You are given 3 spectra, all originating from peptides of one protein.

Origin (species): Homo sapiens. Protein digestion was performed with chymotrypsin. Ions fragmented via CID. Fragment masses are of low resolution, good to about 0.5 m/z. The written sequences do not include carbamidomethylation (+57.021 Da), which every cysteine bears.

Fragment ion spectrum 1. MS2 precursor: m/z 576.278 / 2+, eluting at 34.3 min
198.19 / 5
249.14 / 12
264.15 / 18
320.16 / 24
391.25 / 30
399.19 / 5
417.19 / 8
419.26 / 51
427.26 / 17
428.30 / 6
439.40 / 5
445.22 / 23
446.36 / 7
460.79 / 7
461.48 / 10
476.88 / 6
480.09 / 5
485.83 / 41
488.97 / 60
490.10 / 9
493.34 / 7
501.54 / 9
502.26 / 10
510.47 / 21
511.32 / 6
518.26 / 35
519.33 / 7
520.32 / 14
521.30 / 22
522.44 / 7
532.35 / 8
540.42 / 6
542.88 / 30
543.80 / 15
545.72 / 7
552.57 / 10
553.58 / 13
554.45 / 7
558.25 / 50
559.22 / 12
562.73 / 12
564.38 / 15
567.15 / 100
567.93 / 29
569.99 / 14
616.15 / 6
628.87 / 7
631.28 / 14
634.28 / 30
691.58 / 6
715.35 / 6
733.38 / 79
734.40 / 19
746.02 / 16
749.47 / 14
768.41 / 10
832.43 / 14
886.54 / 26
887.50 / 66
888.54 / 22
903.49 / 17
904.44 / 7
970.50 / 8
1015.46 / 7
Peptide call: (pyro)-QHAVVIHSDY (confidence 99%)
Assigned peaks: 249.14 b2, 320.16 b3, 391.25 a4, 419.26 b4, 485.83 b9^2+, 518.26 b5, 519.33 b5 iso1, 521.30 y4, 522.44 y4 iso1, 567.15 p-H2O^2+, 631.28 b6, 634.28 y5, 715.35 y6-H2O, 733.38 y6, 734.40 y6 iso1, 768.41 b7, 832.43 y7, 903.49 y8, 904.44 y8 iso1, 970.50 b9

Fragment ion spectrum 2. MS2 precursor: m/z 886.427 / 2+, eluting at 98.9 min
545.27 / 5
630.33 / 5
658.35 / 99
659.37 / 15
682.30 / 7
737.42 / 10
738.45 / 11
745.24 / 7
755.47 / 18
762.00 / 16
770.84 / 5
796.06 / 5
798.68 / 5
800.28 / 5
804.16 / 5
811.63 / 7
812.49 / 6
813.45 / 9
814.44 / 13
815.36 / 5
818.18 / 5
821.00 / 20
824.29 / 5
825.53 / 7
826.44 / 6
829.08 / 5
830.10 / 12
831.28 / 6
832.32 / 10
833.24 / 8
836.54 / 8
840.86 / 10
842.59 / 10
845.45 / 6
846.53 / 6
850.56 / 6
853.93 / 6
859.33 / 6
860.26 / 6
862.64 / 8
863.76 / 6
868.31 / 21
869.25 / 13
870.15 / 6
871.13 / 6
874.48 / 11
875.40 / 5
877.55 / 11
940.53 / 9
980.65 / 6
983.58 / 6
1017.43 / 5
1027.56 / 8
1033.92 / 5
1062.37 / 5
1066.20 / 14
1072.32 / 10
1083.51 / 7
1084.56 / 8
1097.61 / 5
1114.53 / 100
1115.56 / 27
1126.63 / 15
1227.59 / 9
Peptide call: DRCLLPGQSGPLCDAL (confidence 99%)
Assigned peaks: 545.27 b4, 630.33 a5, 658.35 b5, 659.37 b5 iso1, 737.42 b6-H2O, 738.45 b6-NH3, 755.47 b6, 814.44 y8-H2O, 815.36 y8-H2O iso1, 821.00 b15^2+, 832.32 y8, 877.55 p-H2O^2+, 940.53 b8, 1017.43 y10, 1027.56 b9, 1084.56 b10, 1114.53 y11, 1115.56 y11 iso1, 1227.59 y12

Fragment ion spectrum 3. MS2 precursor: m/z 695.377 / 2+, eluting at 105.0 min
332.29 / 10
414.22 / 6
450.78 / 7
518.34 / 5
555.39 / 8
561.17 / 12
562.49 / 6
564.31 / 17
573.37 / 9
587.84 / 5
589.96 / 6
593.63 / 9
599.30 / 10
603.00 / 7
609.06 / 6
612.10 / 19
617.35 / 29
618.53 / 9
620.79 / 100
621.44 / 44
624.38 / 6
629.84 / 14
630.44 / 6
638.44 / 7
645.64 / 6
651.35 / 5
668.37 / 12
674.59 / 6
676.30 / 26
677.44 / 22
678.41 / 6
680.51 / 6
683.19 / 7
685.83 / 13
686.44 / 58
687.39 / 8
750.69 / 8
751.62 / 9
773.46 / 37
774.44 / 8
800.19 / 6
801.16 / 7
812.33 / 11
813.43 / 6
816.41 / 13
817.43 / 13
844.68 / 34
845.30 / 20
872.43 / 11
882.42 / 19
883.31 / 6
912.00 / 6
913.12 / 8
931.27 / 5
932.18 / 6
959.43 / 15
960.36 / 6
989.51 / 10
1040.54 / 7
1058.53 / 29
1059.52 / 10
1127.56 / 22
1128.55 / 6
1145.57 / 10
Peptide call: ISSLSESPASVSIL (confidence 99%)
Assigned peaks: 332.29 y3, 414.22 y4-NH3, 518.34 y5, 599.30 b6-H2O, 617.35 b6, 618.53 b6 iso1, 668.37 y7-H2O, 773.46 y8, 774.44 y8 iso1, 872.43 b9, 959.43 b10, 960.36 b10 iso1, 989.51 y10, 1040.54 b11-H2O, 1058.53 b11, 1059.52 b11 iso1, 1127.56 b12-H2O, 1128.55 b12-H2O iso1, 1145.57 b12

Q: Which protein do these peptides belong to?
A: IgGFc-binding protein (FCGBP, Q9Y6R7).